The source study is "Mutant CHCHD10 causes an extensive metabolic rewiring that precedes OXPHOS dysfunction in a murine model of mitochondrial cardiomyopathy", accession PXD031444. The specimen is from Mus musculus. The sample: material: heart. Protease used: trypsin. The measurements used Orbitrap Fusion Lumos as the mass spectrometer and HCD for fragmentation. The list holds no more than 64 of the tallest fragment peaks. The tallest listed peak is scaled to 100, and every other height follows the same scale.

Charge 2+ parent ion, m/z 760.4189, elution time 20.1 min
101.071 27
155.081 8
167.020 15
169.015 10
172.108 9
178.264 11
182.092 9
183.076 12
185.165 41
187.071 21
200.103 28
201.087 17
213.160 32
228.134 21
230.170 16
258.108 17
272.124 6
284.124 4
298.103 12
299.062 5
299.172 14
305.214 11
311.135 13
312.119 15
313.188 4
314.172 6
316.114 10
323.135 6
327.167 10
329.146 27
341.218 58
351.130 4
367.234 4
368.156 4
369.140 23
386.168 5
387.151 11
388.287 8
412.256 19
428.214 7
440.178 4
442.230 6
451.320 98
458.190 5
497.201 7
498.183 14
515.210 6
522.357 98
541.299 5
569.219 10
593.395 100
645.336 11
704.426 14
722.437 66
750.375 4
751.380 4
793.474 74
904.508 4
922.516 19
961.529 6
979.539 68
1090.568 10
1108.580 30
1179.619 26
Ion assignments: 451.320 y1; 522.357 y2; 593.395 y3; 722.437 y4; 793.474 y5; 922.516 y6; 979.539 y7; 1108.580 y8; 1179.619 y9; 213.160 b2; 341.218 b3; 412.256 b4; 541.299 b5; 704.426 y4-18; 904.508 y6-18; 961.529 y7-18; 1090.568 y8-18; 645.336 y10-18^2; 185.165 a2; 172.108 int(QA-28); 183.076 int(AE-18); 187.071 int(EG); 200.103 int(QA); 201.087 int(AE); 228.134 int(VQ); 258.108 int(AEG); 272.124 int(AEA); 298.103 int(EGE-18); 299.172 int(VQA); 311.135 int(QAE-18); 316.114 int(EGE); 329.146 int(QAE); 386.168 int(QAEG); 387.151 int(AEGE); 428.214 int(VQAE); 101.071 immonium Q; 305.214 cleaved tag
Candidates, best first: {"IVQAEGEAEAAK(tmtpro)": 0.99}
Share of listed intensity explained: 82%
Cleavages seen: 10 of 11
Protein: Prohibitin-2 (Phb2, O35129)
Position in protein: 225-236
Precursor neutral mass: 1518.823 Da